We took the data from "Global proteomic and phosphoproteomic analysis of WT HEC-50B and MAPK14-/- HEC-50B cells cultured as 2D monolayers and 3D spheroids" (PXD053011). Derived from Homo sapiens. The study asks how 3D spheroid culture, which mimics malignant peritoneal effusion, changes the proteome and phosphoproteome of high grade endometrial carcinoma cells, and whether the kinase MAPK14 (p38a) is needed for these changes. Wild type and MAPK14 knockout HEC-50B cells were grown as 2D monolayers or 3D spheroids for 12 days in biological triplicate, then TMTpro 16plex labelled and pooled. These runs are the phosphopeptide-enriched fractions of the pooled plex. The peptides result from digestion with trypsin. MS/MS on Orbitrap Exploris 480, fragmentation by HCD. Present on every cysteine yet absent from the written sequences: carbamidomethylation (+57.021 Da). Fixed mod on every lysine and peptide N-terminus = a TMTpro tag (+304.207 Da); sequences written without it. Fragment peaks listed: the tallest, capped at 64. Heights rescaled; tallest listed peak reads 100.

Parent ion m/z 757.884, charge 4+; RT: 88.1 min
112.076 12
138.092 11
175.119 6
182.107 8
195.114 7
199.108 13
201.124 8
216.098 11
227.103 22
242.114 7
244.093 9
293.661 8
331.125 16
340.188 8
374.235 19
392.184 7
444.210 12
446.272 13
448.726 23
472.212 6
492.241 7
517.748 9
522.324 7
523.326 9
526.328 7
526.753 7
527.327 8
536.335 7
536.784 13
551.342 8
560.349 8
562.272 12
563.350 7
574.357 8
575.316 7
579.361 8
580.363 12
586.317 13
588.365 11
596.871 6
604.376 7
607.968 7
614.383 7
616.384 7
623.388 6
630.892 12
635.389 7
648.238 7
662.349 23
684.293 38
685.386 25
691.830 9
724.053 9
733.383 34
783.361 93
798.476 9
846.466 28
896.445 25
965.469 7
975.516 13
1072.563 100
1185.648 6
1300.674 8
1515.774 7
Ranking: {"S[+79.9663]PDVISSASTALSQDIPEIASEALSR": 0.99}
Mods: phosphorylation on S1
Formula: C119[13C]7H212N31[15N]2O50P
Calculated mass: 3027.4974 Da
Share of listed intensity explained: 64%
Source protein: Enhancer of mRNA-decapping protein 4 (EDC4, Q6P2E9)
Fragment ions:
175.119: y1 +R
446.272: y4 +ALS
575.316: y5 +E
662.349: y6 +S
733.383: y7 +A
846.466: y8 +I
975.516: y9 +E
1072.563: y10 +P
536.784: y10^2
1185.648: y11 +I
1300.674: y12 +D
1515.774: y14 +SQ
472.212: b1 +S[+79.9663]
684.293: b3 +PD
783.361: b4 +V
896.445: b5 +I
586.317: b3-98
685.386: b4-98
798.476: b5-98
965.469: b6-18
199.108: PE-28 internal
201.124: IS internal
216.098: SQ internal
227.103: PE internal
244.093: QD internal
331.125: SQD internal
340.188: IPE internal
444.210: LSQD internal